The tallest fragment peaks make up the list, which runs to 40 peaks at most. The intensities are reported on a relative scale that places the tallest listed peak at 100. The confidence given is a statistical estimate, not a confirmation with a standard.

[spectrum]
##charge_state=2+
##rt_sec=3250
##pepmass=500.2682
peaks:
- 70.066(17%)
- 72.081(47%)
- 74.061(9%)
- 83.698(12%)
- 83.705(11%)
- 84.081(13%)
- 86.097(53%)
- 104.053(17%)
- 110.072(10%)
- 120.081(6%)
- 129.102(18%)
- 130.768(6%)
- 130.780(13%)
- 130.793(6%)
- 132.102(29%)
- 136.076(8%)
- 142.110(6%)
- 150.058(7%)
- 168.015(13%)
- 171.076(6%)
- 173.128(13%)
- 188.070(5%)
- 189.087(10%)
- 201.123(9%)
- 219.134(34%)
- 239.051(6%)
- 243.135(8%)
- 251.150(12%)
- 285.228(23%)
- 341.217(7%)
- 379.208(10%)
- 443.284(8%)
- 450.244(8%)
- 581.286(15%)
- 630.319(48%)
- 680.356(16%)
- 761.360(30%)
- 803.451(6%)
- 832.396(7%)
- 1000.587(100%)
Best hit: IHQAMVTSL (prob. 99%)
Formula: C43H74N12O13S | Matched intensity: 40% | Backbone bonds with an ion: 7 of 8 | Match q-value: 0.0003 | Protein: Kinesin-like protein KIF2A (KIF2A, O00139) | Residues: 24-32 | Measured neutral mass: 998.522 Da | Residues the ladder does not order: I1-H2
Matched peaks:
ion	m/z
immonium V	72.081
immonium T	74.061
immonium L/I	86.097
immonium M	104.053
immonium H	110.072
y1	132.102
y2-H2O	201.123
y2	219.134
b2	251.150
b3	379.208
b4	450.244
b5	581.286
b6	680.356

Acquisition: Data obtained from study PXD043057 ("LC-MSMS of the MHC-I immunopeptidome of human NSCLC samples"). The sample was prepared from Homo sapiens. Sample conditions: material: lung tumor tissue; clinical group: non-small cell lung carcinoma; extract: MHC class I immunoprecipitation (W6/32), eluted peptides. Digestion protocol: none (no protease). MS used: orbitrap.